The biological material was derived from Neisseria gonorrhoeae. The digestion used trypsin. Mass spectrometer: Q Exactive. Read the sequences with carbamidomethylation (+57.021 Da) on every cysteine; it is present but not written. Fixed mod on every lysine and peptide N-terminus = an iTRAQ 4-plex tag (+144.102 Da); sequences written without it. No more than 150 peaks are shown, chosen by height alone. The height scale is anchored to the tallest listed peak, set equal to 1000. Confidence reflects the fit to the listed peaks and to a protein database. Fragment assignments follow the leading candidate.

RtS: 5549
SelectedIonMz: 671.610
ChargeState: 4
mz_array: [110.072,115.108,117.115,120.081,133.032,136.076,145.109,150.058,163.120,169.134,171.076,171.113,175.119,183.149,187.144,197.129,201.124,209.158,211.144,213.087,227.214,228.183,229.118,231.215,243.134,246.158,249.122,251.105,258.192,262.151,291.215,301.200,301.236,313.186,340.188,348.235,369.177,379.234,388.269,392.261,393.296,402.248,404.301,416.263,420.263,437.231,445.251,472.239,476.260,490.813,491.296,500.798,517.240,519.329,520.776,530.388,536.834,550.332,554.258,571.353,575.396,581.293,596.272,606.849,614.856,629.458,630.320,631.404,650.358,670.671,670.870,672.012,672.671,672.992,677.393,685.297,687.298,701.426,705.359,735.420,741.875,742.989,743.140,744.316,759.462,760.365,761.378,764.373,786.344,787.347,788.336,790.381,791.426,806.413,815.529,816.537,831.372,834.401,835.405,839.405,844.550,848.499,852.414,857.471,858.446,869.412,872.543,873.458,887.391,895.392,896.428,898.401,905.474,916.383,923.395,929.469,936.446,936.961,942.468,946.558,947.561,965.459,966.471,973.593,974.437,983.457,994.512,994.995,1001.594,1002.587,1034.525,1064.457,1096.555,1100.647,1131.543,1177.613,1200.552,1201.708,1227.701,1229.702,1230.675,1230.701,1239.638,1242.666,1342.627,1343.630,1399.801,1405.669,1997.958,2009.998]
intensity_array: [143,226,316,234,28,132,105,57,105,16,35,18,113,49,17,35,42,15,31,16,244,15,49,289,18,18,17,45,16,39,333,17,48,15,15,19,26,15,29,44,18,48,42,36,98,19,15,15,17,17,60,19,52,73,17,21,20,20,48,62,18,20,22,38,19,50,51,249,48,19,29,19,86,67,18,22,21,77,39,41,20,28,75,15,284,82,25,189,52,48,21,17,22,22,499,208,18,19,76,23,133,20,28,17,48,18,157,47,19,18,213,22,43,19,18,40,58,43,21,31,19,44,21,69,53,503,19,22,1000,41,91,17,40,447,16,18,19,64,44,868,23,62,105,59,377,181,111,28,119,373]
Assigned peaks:
* 150.058 = y1 +M
* 251.105 = y2 +T
* 596.272 = y5 +PTF
* 839.405 = y7 +SR
* 896.428 = y8 +G
* 983.457 = y9 +S
* 1096.555 = y10 +I
* 631.404 = b3 +VKD
* 759.462 = b4 +Q
* 872.543 = b5 +I
* 1001.594 = b6 +E
* 1100.647 = b7 +V
* 1229.702 = b8 +E
* 1399.801 = b10 +LG
* 965.459 = y9-H2O
* 606.849 = b8-NH3++
* 735.420 = b11-NH3++
* 844.550 = a5
* 973.593 = a6
* 1201.708 = a8
* 171.113 = int LG
* 201.124 = int IS
* 229.118 = int EV
* 243.134 = int IE
* 249.122 = int TF
* 120.081 = immonium F
* 145.109 = cleaved tag
* 115.108 = reporter ion
* 117.115 = reporter ion
* 966.471 = y9-H2O M+1
* 1230.701 = b8 M+1
Candidates:
* VKDQIEVELGSTISGSRPTFTM (firm)
Mods: only the fixed ones
Calculated monoisotopic mass: 2682.4142 Da
Share of listed intensity explained: 45%
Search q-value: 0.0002
Protein's organism: Neisseria gonorrhoeae
Likely co-fragmented peptide: KLVADMFETMYESR [z=3] - y1 175.119, y2 262.151, b2 530.388, y4 554.258, b3 629.458, y5 685.297, y6 786.344, b6 946.558